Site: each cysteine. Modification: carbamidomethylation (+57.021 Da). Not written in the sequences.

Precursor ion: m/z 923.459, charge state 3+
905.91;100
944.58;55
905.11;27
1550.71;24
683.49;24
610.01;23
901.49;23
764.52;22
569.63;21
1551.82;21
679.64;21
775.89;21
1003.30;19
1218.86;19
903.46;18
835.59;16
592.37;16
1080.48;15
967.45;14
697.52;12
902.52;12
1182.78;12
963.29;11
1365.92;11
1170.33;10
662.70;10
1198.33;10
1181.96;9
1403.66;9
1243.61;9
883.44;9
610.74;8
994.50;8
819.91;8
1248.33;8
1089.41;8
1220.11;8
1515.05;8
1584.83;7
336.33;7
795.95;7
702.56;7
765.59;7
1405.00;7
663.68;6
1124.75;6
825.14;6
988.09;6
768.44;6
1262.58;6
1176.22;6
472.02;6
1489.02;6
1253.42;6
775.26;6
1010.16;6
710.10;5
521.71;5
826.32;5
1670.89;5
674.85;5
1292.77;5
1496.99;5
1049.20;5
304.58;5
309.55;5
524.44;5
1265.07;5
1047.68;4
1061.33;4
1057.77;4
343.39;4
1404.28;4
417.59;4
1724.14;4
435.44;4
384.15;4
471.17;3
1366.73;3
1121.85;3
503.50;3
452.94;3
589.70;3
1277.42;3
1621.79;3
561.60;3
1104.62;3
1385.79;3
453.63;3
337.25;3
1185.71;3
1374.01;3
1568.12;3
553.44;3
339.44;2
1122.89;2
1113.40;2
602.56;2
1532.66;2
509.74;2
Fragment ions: y5 (592.37), y7 (764.52), y8 (835.59), y11 (1121.85), y12 (1218.86), y12²⁺ (610.01), y13 (1365.92), y13²⁺ (683.49), y19²⁺ (1049.20), y23²⁺ (1292.77), b12 (1403.66), b12²⁺ (702.56), b13 (1550.71), b13²⁺ (775.89), b16²⁺ (903.46), b17²⁺ (967.45), b18²⁺ (1003.30), b21²⁺ (1124.75), b22²⁺ (1198.33), y11-NH3 (1104.62), b10-NH3 (1182.78), b12-H2O (1385.79), b20-H2O²⁺ or b20-NH3²⁺ (1080.48), y7+i (765.59), y11+i (1122.89), y13+i (1366.73), b13+i (1551.82)
Putative IDs:
* ALVM[+15.9949]QLFQDHGFFPSAQATAAFQAR (0.99)
Molecular formula: C126H186N34O35S
Monoisotopic mass: 2767.3541 Da
Cleavages seen: 11 of 24
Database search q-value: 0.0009
From protein: Protein capicua homolog (CIC, Q96RK0)
Precursor neutral mass: 2767.355 Da

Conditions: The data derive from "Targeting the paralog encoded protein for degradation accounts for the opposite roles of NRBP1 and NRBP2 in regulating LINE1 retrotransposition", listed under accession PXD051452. Biological source: Homo sapiens. Conditions of this sample: strain: MCF-7; material: cells; extract: immunoprecipitate, in-gel trypsin digest. Enzymatic digestion was performed using trypsin. Fragment tolerance: 0.5 m/z.